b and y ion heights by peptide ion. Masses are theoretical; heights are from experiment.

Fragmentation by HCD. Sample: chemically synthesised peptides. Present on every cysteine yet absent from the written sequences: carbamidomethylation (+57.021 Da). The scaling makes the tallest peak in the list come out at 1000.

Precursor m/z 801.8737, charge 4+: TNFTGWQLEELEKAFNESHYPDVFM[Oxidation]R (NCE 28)
175.119/20 "y1"
216.098/1000 "b2"
322.154/6 "y2"
363.166/230 "b3"
390.689/27 "y6(2+)"
464.214/98 "b4"
469.223/15 "y3"
472.221/24 "y7(2+)"
521.235/24 "b5"
540.750/38 "y8(2+)"
568.291/64 "y4"
584.266/54 "y9(2+)"
586.275/19 "y14(3+)"
629.289/4 "y15(3+)"
648.788/7 "y10(2+)"
666.984/10 "y16(3+)"
683.318/6 "y5"
705.809/19 "y11(2+)"
707.315/17 "b6"
709.998/16 "y17(3+)"
753.013/30 "y18(3+)"
779.343/23 "y12(2+)"
780.371/318 "y6"
790.707/84 "y19(3+)"
814.862/52 "y13(2+)"
833.393/114 "y20(3+)"
835.373/8 "b7"
878.909/44 "y14(2+)"
895.420/97 "y21(3+)"
914.427/382 "y22(3+)"
943.431/131 "y15(2+)"
943.434/131 "y7"
948.110/256 "y23(3+)"
948.457/536 "b8"
997.132/223 "y24(3+)"
999.973/35 "y16(2+)"
1035.147/7 "y25(3+)"
1064.494/32 "y17(2+)"
1080.493/10 "y8"
1129.015/62 "y18(2+)"
1167.525/10 "y9"
1185.557/62 "y19(2+)"
1249.586/20 "y20(2+)"
1371.137/6 "y22(2+)"

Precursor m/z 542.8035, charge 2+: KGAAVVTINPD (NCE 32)
134.045/8 "y1"
186.124/2 "b2"
231.098/1000 "y2"
257.161/7 "b3"
314.195/11 "b7(2+)"
328.198/18 "b4"
345.140/58 "y3"
427.266/74 "b5"
476.285/2 "b10(2+)"
526.335/102 "b6"
627.382/106 "b7"
740.466/121 "b8"
854.509/193 "b9"

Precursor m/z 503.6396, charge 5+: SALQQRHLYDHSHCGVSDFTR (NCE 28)
159.076/195 "b2"
175.119/178 "y1"
212.121/139 "y3(2+)"
276.167/597 "y2"
313.151/145 "y5(2+)"
411.222/60 "b7(2+)"
423.235/947 "y3"
467.764/125 "b8(2+)"
525.259/143 "b13(3+)"
538.262/578 "y4"
578.602/222 "b14(3+)"
583.256/65 "y10(2+)"
597.609/1000 "b15(3+)"
606.810/88 "b10(2+)"
625.294/873 "y5"
630.632/295 "b16(3+)"
659.643/74 "b17(3+)"
697.985/466 "b18(3+)"
718.855/79 "b12(2+)"

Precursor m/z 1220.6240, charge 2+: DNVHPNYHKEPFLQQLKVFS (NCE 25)
466.204/683 "b4"
480.282/177 "y4"
593.366/79 "y5"
677.300/47 "b6"
721.424/56 "y6"
840.363/114 "b7"
849.483/65 "y7"
924.445/86 "b15(2+)"
962.567/38 "y8"
977.422/131 "b8"
980.987/252 "b16(2+)"
988.025/255 "y16(2+)"
1045.034/681 "b17(2+)"
1056.555/128 "y17(2+)"
1094.568/1000 "b18(2+)"
1105.517/127 "b9"
1106.089/48 "y18(2+)"
1163.111/214 "y19(2+)"
1168.103/721 "b19(2+)"
1206.688/145 "y10"
1234.560/118 "b10"
1335.731/47 "y11"

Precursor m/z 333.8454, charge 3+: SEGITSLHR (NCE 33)
156.593/43 "y2(2+)"
175.119/1000 "y1"
213.135/35 "y3(2+)"
217.082/169 "b2"
256.651/46 "y4(2+)"
274.103/55 "b3"
307.174/109 "y5(2+)"
312.178/400 "y2"
363.716/43 "y6(2+)"
425.262/300 "y3"
512.294/559 "y4"
613.342/995 "y5"
726.426/25 "y6"

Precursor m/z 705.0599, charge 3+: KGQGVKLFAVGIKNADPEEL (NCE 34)
132.102/864 "y1"
186.124/105 "b2"
261.145/101 "y2"
314.182/269 "b3"
356.229/107 "b7(2+)"
371.204/45 "b4"
429.763/89 "b8(2+)"
465.282/101 "b9(2+)"
470.272/527 "b5"
487.240/336 "y4"
514.816/108 "b10(2+)"
543.327/194 "b11(2+)"
598.367/288 "b6"
599.869/119 "b12(2+)"
602.267/33 "y5"
663.916/112 "b13(2+)"
711.451/238 "b7"
720.938/130 "b14(2+)"
756.456/375 "b15(2+)"
813.970/1000 "b16(2+)"
858.520/156 "b8"
862.496/63 "b17(2+)"
915.442/56 "y8"
927.018/343 "b18(2+)"
929.557/208 "b9"
991.539/108 "b19(2+)"
993.039/74 "y19(2+)"
1028.625/247 "b10"
1198.731/198 "b12"

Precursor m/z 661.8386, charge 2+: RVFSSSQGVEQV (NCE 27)
118.086/37 "y1"
246.145/244 "y2"
256.177/43 "b2"
375.187/105 "y3"
403.245/71 "b3"
425.214/246 "b8(2+)"
474.749/146 "b9(2+)"
490.277/69 "b4"
531.277/23 "y5"
539.270/74 "b10(2+)"
577.309/71 "b5"
603.299/31 "b11(2+)"
664.341/112 "b6"
792.400/336 "b7"
849.421/525 "b8"
948.490/1000 "b9"
1077.532/864 "b10"
1205.591/78 "b11"

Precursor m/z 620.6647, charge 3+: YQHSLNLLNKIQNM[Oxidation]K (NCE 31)
147.113/253 "y1"
292.129/436 "b2"
294.148/36 "y2"
372.177/24 "b6(2+)"
389.218/89 "y6(2+)"
408.191/164 "y3"
428.719/125 "b7(2+)"
429.188/204 "b3"
446.239/127 "y7(2+)"
485.261/28 "b8(2+)"
516.220/35 "b4"
536.250/245 "y4"
559.324/41 "y9(2+)"
616.345/44 "y10(2+)"
649.334/378 "y5"
672.887/95 "y11(2+)"
716.403/307 "y12(2+)"
726.902/31 "b12(2+)"
743.347/268 "b6"
777.429/225 "y6"
784.932/1000 "y13(2+)"
856.431/382 "b7"
857.441/228 "b14(2+)"
891.472/417 "y7"
969.515/121 "b8"
1004.556/83 "y8"
1083.558/97 "b9"

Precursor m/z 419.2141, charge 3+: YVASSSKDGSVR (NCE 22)
175.119/4 "y1"
263.139/118 "b2"
331.185/4 "y6(2+)"
334.176/8 "b3"
374.701/6 "y7(2+)"
418.217/32 "y8(2+)"
461.733/84 "y9(2+)"
497.252/1000 "y10(2+)"
508.240/5 "b5"
533.268/26 "y5"
546.786/167 "y11(2+)"
661.363/5 "y6"
748.395/5 "y7"
835.427/2 "y8"

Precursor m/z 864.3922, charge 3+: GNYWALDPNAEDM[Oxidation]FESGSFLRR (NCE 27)
172.072/120 "b2"
175.119/50 "y1"
335.135/157 "b3"
521.214/74 "b4"
592.251/54 "b5"
623.306/44 "y10(2+)"
680.819/42 "y11(2+)"
705.336/50 "b6"
886.407/1000 "y15(2+)"
943.921/260 "y16(2+)"
1000.463/416 "y17(2+)"
1035.981/487 "y18(2+)"
1129.021/187 "y19(2+)"
1210.552/36 "y20(2+)"

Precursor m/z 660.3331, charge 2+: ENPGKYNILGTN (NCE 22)
133.061/188 "y1"
234.108/123 "y2"
244.093/254 "b2"
291.130/242 "y3"
341.146/6 "b3"
404.214/151 "y4"
458.730/16 "b8(2+)"
515.272/22 "b9(2+)"
517.298/31 "y5"
526.262/10 "b5"
538.790/1000 "y10(2+)"
543.783/25 "b10(2+)"
594.306/102 "b11(2+)"
595.812/30 "y11(2+)"
631.341/19 "y6"
689.325/9 "b6"
794.404/27 "y7"
803.368/16 "b7"
916.452/97 "b8"
922.499/18 "y8"
979.521/44 "y9"
1029.536/172 "b9"
1076.573/462 "y10"
1086.558/71 "b10"
1187.605/40 "b11"

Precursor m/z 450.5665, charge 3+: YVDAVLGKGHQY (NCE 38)
182.081/199 "y1"
263.139/138 "b2"
310.140/162 "y2"
316.661/25 "y5(2+)"
345.172/88 "y6(2+)"
378.166/181 "b3"
401.714/137 "y7(2+)"
447.199/324 "y3"
449.203/82 "b4"
451.248/121 "y8(2+)"
504.220/328 "y4"
544.280/24 "y10(2+)"
632.315/173 "y5"
689.337/1000 "y6"
802.421/786 "y7"
901.489/120 "y8"
972.526/61 "y9"
1087.553/42 "y10"

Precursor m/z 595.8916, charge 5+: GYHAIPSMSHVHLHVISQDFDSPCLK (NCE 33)
147.113/441 "y1"
259.144/205 "y4(2+)"
260.197/196 "y2"
302.660/92 "y5(2+)"
358.151/69 "b3"
420.228/289 "y3"
429.188/102 "b4"
517.280/1000 "y4"
523.258/496 "b14(3+)"
541.248/130 "b10(2+)"
542.272/460 "b5"
556.281/360 "b15(3+)"
590.782/89 "b11(2+)"
593.975/154 "b16(3+)"
599.298/81 "y15(3+)"
604.312/675 "y5"
622.986/124 "b17(3+)"
639.325/195 "b6"
659.311/173 "b12(2+)"
665.672/76 "b18(3+)"
704.014/699 "b19(3+)"
715.854/231 "b13(2+)"
719.339/966 "y6"
784.383/489 "b14(2+)"
833.917/370 "b15(2+)"
866.408/136 "y7"
890.459/393 "b16(2+)"

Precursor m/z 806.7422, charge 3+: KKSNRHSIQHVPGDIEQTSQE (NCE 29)
129.102/71 "b2(2+)"
148.060/87 "y1"
257.197/20 "b2"
276.119/235 "y2"
363.151/132 "y3"
376.220/9 "b6(2+)"
419.736/9 "b7(2+)"
464.199/64 "y4"
476.278/19 "b8(2+)"
540.307/68 "b9(2+)"
592.257/37 "y5"
608.837/286 "b10(2+)"
614.373/16 "b5"
658.371/1000 "b11(2+)"
706.897/29 "b12(2+)"
735.408/21 "b13(2+)"
751.432/9 "b6"
792.921/331 "b14(2+)"
834.384/11 "y7"
834.397/11 "y15(2+)"
849.463/185 "b15(2+)"
913.985/416 "b16(2+)"
951.548/27 "b8"
978.014/350 "b17(2+)"
1028.538/139 "b18(2+)"
1072.054/140 "b19(2+)"
1079.607/35 "b9"
1081.515/13 "y19(2+)"
1103.485/98 "y10"
1136.083/37 "b20(2+)"
1216.666/19 "b10"
1315.734/93 "b11"